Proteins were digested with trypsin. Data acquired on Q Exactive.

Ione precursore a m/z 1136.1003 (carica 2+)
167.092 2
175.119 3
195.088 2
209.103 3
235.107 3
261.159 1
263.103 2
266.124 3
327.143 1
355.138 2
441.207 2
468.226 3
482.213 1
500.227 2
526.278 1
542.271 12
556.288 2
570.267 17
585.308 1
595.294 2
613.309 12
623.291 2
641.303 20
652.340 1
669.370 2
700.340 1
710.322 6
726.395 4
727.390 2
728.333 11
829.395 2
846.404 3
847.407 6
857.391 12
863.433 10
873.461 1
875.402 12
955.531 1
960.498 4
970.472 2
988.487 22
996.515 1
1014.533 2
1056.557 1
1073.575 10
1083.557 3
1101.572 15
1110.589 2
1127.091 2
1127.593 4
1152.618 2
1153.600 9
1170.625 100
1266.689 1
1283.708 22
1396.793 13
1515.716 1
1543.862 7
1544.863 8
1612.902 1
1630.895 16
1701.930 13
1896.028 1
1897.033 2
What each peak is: 175.119 (y1 +R) | 652.340 (y5) | 863.433 (y7 +PN) | 1073.575 (y9 +PL) | 1170.625 (y10 +P) | 1283.708 (y11 +L) | 1396.793 (y12 +I) | 1543.862 (y13 +F) | 1630.895 (y14 +S) | 1701.930 (y15 +A) | 263.103 (b2 +DF) | 570.267 (b5 +LGH) | 641.303 (b6 +A) | 728.333 (b7 +S) | 875.402 (b8 +F) | 988.487 (b9 +I) | 1101.572 (b10 +L) | 846.404 (y7-NH3) | 1152.618 (y10-H2O) | 1153.600 (y10-NH3) | 1266.689 (y11-NH3) | 623.291 (b6-H2O) | 710.322 (b7-H2O) | 857.391 (b8-H2O) | 970.472 (b9-H2O) | 1083.557 (b10-H2O) | 235.107 (a2) | 542.271 (a5) | 613.309 (a6) | 700.340 (a7) | 847.407 (a8) | 960.498 (a9) | 1127.091 (p-H2O^2) | 1127.593 (p-NH3^2) | 167.092 (internal GH-CO) | 195.088 (internal GH) | 209.103 (internal HA) | 261.159 (internal FL) | 266.124 (internal GHA) | 441.207 (internal PNTQ) | 1544.863 (y13 iso1)
Sequence: DFLGHASFILPPLPNTQFTR, almost certain, 99%
Mods: none
Calculated mass: 2270.1848 Da
Share of listed intensity explained: 91%
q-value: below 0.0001
Measured neutral mass: 2270.186 Da
Order not fixed by the main ion series: D1-F2, L3-H5, P12-L13, P14-N15, T16-T19